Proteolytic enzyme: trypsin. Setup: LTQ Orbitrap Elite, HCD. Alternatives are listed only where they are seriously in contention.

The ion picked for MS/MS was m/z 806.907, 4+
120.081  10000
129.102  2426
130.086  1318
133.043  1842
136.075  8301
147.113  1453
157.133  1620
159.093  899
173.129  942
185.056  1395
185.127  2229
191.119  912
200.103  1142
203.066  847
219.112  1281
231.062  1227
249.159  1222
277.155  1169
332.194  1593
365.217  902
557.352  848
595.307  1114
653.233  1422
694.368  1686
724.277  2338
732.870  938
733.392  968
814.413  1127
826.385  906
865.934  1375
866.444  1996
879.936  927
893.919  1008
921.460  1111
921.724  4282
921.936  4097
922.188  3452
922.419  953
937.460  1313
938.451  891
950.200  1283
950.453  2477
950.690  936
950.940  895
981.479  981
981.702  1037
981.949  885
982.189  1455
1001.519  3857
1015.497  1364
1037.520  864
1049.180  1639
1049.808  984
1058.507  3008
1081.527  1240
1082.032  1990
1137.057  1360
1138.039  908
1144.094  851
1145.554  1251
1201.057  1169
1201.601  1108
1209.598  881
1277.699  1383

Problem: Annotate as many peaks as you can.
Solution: 120.081 Imm-F | 136.075 Imm-Y | 1001.519 y17^2+ | 129.102 y1-H2O | 185.127 b2 | 1082.032 y18^2+ iso1 | 133.043 Imm-C(cam) | 694.368 b6 | 157.133 a2 | 332.194 b3 | 147.113 y1 | 1277.699 y11 | 1137.057 y19-NH3^2+ | 130.086 y1-NH3 | 937.460 y8 | 219.112 internal AF | 1145.554 y19^2+ | 1081.527 y18^2+ | 249.159 internal YL-CO | 1201.057 y20-NH3^2+ | 277.155 internal YL | 200.103 internal AQ | 595.307 y5 | 1201.601 b20^2+ | 191.119 internal AF-CO | 365.217 y3 | 1209.598 y20^2+

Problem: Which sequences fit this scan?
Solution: IAFAQYLQQC[+57.0215]PFEDHVKLVNEVTEFAK (prob. 0.99)

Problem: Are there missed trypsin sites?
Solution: The count is 1, after K17.

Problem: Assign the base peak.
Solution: The ion Imm-F accounts for m/z 120.081: the immonium ion of phenylalanine.